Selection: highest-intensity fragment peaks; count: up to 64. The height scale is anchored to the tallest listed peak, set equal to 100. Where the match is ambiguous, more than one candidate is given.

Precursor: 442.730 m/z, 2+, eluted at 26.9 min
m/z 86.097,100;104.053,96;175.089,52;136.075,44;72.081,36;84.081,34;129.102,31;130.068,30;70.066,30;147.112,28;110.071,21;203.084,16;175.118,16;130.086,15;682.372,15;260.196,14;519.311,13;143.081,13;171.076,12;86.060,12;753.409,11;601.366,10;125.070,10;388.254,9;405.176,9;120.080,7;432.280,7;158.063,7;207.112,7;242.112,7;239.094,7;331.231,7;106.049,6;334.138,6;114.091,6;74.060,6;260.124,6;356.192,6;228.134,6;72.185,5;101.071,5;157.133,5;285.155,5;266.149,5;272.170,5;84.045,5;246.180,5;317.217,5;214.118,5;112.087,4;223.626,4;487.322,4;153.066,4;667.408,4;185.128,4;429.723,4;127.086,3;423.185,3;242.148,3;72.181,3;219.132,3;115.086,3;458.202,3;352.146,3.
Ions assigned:
| m/z | ion |
|---|---|
| 147.11 | y1 +K |
| 260.20 | y2 +L |
| 331.23 | y3 +A |
| 432.28 | y4 +T |
| 519.31 | y5 +S |
| 682.37 | y6 +Y |
| 753.41 | y7 +A |
| 203.08 | b2 +MA |
| 129.10 | y1-H2O |
| 130.09 | y1-NH3 |
| 175.09 | a2 |
| 157.13 | internal AL-CO |
| 185.13 | internal AL |
| 242.11 | internal STA-H2O |
| 260.12 | internal STA |
| 334.14 | internal YST-H2O |
| 352.15 | internal YST |
| 423.19 | internal AYST |
| 74.06 | T immonium |
| 84.08 | K-NH3 immonium |
| 86.10 | L/I immonium |
| 104.05 | M immonium |
| 136.08 | Y immonium |
Candidate: MAYSTALK
Posterior probability: 0.99
Molecular formula: C39H65N9O12S | Calculated monoisotopic mass: 883.4473 Da | Intensity explained: 60% | Cleavages seen: 7 of 7 | From protein: HD/PDEase domain-containing protein (NITMOv2_3545, A0A0K2GH56) | Protein positions: 350-357 | Species: Nitrospira moscoviensis | Order taken from the database: none

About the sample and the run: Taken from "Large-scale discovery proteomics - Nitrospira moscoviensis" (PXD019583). The sample comes from Nitrospira moscoviensis. Experimental condition: run type: fraction series; strain: M-1; genome: NZ_CP011801.1; material: cells; medium: NOB mineral salts medium with nitrite; setting: membrane bioreactor, steady state; extract: soluble protein fraction, high pH reversed-phase fractionated; fraction: high pH fraction 3. Digestion of the proteins employed trypsin. Recorded on Q Exactive.